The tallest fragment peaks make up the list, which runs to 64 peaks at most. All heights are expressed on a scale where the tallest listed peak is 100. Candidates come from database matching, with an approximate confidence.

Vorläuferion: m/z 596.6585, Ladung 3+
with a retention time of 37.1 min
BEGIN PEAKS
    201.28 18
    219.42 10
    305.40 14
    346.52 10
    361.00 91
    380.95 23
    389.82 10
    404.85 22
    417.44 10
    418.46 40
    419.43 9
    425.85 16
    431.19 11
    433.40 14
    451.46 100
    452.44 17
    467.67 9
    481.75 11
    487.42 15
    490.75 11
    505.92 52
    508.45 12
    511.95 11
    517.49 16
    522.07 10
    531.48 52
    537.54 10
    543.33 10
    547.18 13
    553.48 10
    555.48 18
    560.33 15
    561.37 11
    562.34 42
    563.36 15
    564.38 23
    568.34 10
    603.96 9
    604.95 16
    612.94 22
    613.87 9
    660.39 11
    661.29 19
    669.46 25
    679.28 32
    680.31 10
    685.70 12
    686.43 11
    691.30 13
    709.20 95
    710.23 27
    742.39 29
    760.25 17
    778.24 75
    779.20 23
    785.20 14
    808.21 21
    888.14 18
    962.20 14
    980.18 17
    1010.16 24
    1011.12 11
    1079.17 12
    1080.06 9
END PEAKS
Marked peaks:
mz,ion
451.46,y1
452.44,y1 M+1
481.75,b6-H2O^2
490.75,b6^2
505.92,y6^2
531.48,b7-H2O^2
555.48,y7^2
604.95,b8^2
669.46,b9^2
679.28,b3
680.31,b3 M+1
685.70,y9^2
709.20,y3
710.23,y3 M+1
760.25,b4-H2O
778.24,b4
779.20,b4 M+1
808.21,y4
980.18,b6
1010.16,y6
1011.12,y6 M+1
Possible peptides:
1. [+304.2054]-LC[+57.0215]TVN[+0.9840]SVEEK[+304.2054] (prob. 0.95)
Calculated mass: 1786.9596 Da | Precursor error: -3.3 ppm | Explained intensity: 48% | Backbone bonds with an ion: 7 of 9 | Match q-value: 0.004 | Order not shown by the fragments: C2-T3, N5-S6

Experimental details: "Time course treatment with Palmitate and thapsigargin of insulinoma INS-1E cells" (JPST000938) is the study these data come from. Sample organism: Rattus rattus. Recorded for this sample: material: INS-1E insulinoma cells; strain: INS-1E. The digestion used trypsin. MS/MS on LTQ Orbitrap Velos, fragmentation by CID. Fragment masses are of low resolution, good to about 0.5 m/z.